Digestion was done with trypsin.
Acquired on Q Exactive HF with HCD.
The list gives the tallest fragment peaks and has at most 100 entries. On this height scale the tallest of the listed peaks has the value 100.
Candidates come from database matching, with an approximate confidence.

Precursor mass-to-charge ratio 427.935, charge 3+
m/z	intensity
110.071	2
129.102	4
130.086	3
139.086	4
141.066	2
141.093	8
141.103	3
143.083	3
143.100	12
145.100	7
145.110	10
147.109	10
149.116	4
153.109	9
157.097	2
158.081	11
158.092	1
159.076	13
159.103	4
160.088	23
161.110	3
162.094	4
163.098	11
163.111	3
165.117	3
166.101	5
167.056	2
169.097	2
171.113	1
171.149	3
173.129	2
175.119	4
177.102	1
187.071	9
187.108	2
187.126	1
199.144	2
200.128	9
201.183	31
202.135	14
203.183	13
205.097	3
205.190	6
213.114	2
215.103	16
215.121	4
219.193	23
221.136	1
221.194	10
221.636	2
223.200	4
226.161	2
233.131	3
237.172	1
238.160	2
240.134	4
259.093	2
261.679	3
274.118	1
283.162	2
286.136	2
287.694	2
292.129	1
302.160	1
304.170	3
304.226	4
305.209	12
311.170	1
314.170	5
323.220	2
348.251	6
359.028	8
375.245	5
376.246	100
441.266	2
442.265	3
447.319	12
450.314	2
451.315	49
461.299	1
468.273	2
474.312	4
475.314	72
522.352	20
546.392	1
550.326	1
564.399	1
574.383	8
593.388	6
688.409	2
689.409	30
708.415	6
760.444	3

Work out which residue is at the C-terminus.
K, lysine.

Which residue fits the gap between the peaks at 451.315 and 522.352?
Gap: 71.037 | Match: alanine (A) | Residue mass: 71.037

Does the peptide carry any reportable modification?
Yes, the peptide carries an iTRAQ 8-plex tag on the N-terminus and an iTRAQ 8-plex tag on K7.

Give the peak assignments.
376.246,b(1)
475.314,b(2)
451.315,y(1)
689.409,b(4)
522.352,y(2)
215.103,int. VD
159.076,int. DA-CO
305.209,cleaved tag
447.319,a(2)
187.071,int. DA
574.383,b(3)
593.388,y(3)
348.251,a(1)
708.415,y(4)
314.170,int. VVD
261.679,y(2)++
760.444,b(5)
171.149,int. VV-CO
187.108,int. VD-CO
199.144,int. VV
226.161,y(1)++
286.136,int. VDA
546.392,a(3)

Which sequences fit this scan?
[iTRAQ8plex]-AVVDAAK[iTRAQ8plex]
ID confidence: confident, 99%

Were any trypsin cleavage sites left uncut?
No missed sites.

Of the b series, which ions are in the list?
b1, b2, b3, b4 and b5.

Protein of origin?
Cell shape-determining protein MreB (mreB, B0JQ05), residues 118 to 124.